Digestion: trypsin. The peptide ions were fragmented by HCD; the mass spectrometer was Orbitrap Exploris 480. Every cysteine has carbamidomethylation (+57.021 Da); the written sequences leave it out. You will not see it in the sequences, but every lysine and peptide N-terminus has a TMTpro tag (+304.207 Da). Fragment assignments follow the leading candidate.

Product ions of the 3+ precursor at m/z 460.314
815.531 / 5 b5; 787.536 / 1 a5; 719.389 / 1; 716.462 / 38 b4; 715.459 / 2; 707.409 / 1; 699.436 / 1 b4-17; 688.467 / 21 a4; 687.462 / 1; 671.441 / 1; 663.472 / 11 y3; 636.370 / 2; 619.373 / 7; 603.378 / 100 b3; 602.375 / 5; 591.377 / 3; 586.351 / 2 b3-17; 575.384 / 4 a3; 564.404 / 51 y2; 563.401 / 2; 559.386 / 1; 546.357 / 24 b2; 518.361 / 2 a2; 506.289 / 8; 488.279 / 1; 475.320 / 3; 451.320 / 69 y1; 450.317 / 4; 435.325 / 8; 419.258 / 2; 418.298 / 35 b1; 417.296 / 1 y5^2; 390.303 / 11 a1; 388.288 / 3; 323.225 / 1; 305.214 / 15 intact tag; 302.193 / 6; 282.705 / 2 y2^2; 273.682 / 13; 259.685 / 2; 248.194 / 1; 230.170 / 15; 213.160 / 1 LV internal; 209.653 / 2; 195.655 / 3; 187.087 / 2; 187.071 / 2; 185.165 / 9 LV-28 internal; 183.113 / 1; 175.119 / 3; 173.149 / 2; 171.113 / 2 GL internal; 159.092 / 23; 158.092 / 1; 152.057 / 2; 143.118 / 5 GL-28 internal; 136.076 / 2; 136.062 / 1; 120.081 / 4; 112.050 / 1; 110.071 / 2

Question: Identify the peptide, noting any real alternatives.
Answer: {"LQGLVLK": "99%"}